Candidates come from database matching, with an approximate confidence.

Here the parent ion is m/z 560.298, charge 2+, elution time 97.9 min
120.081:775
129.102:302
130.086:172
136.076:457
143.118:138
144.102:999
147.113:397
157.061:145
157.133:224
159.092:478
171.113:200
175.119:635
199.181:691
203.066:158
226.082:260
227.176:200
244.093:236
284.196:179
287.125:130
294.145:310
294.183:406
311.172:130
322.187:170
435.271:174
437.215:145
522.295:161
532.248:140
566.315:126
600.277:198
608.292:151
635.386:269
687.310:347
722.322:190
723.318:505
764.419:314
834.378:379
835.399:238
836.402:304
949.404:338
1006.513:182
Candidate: LGLIDMMQAK
Match confidence: very high
Other contenders: n/a
Modified residues: none
Formula: C48H86N12O14S2
Theoretical neutral mass: 1118.5828 Da
Explained intensity: 21%
Protein match: SURF1-like protein (693110, Q2F5K9)
Neutral mass: 1118.581 Da
Stretches of unproven order: M6-A9
Labelled peaks: 129.10 is y1-H2O, 130.09 is y1-NH3, 143.12 is a2, 147.11 is y1, 171.11 is b2, 284.20 is b3, 608.29 is y5, 723.32 is y6, 836.40 is y7, 1006.51 is y9

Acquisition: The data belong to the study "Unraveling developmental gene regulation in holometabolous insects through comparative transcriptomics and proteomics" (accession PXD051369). The sample was obtained from Bombyx mori. Sample conditions: material: whole animal; time: egg, freshly laid (white); stage: egg. The sample was digested using trypsin. Run on Orbitrap Exploris 480, fragmented with HCD.